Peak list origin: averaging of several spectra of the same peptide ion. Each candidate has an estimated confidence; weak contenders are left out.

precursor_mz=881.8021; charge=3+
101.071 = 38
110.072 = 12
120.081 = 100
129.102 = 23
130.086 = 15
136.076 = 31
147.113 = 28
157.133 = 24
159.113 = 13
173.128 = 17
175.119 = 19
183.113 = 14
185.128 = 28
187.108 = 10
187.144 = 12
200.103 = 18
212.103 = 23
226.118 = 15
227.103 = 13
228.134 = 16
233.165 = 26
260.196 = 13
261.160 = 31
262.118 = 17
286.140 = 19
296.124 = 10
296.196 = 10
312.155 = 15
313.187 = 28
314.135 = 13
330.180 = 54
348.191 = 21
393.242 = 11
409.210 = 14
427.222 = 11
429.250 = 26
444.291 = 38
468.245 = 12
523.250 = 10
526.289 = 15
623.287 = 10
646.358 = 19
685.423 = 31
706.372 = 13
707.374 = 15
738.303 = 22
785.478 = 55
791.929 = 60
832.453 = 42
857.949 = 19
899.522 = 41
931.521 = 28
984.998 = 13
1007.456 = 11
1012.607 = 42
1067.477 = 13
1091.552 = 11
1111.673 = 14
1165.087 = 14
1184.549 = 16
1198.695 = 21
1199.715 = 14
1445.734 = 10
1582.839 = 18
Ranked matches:
#1 LFSVPN[Deamidated]PGAADDFLSVINPESLVIK - probable
Mods: deamidation on N6; Calculated mass: 2642.3843 Da; Protein match: Glutamine--tRNA ligase (glnS, P00962); Location: 476-500; Species: Escherichia coli; Residues whose order the peaks leave open: L1-F2, V4-L14, P19-V23
Labelled peaks:
Imm-F 120.081
y7 785.478
b3-H2O 330.180
y9 1012.607
y8 899.522
b2 261.160
y1 147.113
b4-H2O 429.250
a2 233.165
y1-H2O 129.102
b3 348.191
y11 1198.695
internal GAA 200.103
y1-NH3 130.086
internal VPN[Deamidated] 312.155
internal PGA 226.118
internal PESLV 526.289
y11 M+1 1199.715
y10 1111.673
internal VPN[Deamidated]P 409.210
internal PES 314.135
y2 260.196
internal PESL 427.222
y7++ 393.242
internal PES-H2O 296.124

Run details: The sample analysed here came from Escherichia coli. The peptide ions were fragmented by HCD.